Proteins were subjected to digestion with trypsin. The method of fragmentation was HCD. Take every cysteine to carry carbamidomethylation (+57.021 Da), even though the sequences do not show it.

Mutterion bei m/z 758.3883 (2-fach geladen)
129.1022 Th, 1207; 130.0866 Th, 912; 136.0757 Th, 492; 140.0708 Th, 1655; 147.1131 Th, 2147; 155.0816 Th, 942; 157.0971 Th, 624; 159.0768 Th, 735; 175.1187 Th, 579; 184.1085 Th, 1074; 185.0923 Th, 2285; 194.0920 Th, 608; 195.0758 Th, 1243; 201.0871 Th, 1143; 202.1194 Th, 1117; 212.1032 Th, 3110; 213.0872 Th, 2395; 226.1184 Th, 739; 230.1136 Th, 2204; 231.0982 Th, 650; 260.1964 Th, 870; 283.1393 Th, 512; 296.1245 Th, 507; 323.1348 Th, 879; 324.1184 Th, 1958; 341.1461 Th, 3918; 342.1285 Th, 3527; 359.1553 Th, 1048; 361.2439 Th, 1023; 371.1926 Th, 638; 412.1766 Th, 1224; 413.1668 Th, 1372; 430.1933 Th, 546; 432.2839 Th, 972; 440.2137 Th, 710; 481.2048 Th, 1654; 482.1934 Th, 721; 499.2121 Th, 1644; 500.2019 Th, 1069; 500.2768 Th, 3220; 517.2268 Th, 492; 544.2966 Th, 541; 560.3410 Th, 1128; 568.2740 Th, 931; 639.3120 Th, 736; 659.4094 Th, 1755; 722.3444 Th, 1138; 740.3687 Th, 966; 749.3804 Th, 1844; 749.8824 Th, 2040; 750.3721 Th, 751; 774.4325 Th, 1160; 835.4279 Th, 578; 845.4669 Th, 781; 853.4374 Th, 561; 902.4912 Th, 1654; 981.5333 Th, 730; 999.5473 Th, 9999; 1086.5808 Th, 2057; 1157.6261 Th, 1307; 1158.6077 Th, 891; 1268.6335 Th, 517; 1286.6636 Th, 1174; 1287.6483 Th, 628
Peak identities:
147.11: y1
260.20: y2
361.24: y3
432.28: y4
560.34: y5
659.41: y6
774.43: y7
845.47: y8
902.49: y9
999.55: y10
500.28: y10(2+)
1086.58: y11
1157.63: y12
1286.66: y13
230.11: b2
359.16: b3
430.19: b4
517.23: b5
129.10: y1-H2O
130.09: y1-NH3
981.53: y10-H2O
1268.63: y13-H2O
212.10: b2-H2O
213.09: b2-NH3
341.15: b3-H2O
342.13: b3-NH3
412.18: b4-H2O
413.17: b4-NH3
499.21: b5-H2O
500.20: b5-NH3
202.12: a2
749.38: parent-H2O(2+)
749.88: parent-NH3(2+)
155.08: PG internal
157.10: SP-CO internal
159.08: AS internal
185.09: SP internal
201.09: EA internal
226.12: PGA internal
231.10: TE internal
440.21: PGADV internal
568.27: PGADVQ internal
Ranking: {"QTEASPGADVQATIK": "99%"}
Modifications: none
Theoretical neutral mass: 1514.7577 Da
Mass error: +2.9 ppm
Share of listed intensity explained: 78%
Backbone bonds with an ion: 13 of 14
Measured neutral mass: 1514.762 Da
Order taken from the database: Q1-T2